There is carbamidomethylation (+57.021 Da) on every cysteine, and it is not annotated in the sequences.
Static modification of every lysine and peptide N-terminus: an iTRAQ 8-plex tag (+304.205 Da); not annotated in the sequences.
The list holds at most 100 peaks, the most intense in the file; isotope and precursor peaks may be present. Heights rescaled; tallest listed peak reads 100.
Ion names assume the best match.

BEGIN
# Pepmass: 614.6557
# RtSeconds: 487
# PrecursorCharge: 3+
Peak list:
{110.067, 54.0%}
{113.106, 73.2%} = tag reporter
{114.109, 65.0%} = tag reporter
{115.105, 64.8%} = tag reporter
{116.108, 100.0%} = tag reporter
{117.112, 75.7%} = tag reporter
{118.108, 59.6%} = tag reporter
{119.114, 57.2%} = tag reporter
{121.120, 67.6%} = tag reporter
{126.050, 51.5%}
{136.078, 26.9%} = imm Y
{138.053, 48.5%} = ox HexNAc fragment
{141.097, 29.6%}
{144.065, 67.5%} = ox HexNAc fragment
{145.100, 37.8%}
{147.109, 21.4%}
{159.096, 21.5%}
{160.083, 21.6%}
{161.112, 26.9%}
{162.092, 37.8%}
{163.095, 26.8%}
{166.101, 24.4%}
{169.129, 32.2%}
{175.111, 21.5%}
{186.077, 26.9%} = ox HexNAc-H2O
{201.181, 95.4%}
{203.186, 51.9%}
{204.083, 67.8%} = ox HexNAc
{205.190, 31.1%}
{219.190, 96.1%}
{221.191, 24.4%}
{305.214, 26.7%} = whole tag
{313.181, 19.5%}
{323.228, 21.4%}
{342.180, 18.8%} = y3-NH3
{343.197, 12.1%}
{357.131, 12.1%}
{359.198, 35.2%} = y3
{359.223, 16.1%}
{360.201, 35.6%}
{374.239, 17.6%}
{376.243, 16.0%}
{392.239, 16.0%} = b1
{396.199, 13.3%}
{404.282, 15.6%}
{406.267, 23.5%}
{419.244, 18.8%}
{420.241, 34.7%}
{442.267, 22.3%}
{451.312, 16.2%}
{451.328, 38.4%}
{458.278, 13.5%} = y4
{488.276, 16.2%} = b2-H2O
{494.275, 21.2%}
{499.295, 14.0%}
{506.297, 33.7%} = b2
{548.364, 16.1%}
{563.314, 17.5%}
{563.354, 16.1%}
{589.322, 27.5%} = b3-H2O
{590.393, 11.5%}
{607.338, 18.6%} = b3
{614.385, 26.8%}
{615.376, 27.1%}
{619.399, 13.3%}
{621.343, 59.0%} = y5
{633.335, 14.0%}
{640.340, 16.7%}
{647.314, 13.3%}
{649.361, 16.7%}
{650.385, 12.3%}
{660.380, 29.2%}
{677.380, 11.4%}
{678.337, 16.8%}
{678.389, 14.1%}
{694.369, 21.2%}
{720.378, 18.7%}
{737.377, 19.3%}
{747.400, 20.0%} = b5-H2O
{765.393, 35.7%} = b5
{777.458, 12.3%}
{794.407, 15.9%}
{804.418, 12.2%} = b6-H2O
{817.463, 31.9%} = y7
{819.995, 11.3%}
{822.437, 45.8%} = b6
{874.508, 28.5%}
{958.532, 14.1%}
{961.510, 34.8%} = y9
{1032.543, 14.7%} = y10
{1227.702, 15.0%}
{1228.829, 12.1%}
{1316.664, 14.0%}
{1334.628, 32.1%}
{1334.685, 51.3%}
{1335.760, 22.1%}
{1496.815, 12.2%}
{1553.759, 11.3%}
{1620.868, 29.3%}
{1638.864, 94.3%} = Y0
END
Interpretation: SNTASGPVYVPSR and O-linked sugar of composition HexNAc1 (+203.079 Da), position not fixed by the fragments (high, 90%)
Observed mass: 1840.945 Da

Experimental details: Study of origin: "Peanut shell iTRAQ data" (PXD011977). Material from Arachis hypogaea was analysed. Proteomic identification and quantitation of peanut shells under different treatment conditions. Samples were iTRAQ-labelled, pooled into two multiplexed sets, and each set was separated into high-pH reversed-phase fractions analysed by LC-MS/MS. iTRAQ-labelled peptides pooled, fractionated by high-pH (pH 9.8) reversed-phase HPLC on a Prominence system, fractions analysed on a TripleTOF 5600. The sample: run type: fraction series; material: shell; extract: high-pH reversed-phase peptide fraction; itraq channels: mixed treatment conditions. Digested with trypsin. The measurements were made on TripleTOF 5600.